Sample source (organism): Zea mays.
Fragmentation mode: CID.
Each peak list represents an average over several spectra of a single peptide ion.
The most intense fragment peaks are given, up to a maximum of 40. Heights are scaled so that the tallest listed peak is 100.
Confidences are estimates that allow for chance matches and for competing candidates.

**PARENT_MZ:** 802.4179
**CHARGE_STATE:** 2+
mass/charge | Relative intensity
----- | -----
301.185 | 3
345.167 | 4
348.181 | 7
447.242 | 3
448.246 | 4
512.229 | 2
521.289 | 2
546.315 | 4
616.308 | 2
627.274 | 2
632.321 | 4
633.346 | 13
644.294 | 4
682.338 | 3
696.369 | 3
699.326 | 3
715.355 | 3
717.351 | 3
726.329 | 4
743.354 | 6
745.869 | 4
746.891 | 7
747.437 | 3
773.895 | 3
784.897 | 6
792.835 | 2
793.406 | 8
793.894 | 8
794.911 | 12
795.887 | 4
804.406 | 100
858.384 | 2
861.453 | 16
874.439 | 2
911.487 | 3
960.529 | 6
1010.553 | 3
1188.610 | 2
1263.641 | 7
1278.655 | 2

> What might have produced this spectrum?
LGASSNNVDLSVVSNK
How sure: 99%
Alternatives: none close

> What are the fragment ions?
- y3+, 348.181
- y4+, 447.242
- b6-H2O+, 512.229
- y5+, 546.315
- y6-NH3+, 616.308
- b7-NH3+, 627.274
- y6+, 633.346
- b7+, 644.294
- a8+, 715.355
- y14++, 717.351
- b8-NH3+, 726.329
- b8+, 743.354
- y15++, 745.869
- prec-H2O++, 793.406
- prec-NH3++, 793.894
- b9+, 858.384
- y8+, 861.453
- y9+, 960.529
- y11+, 1188.610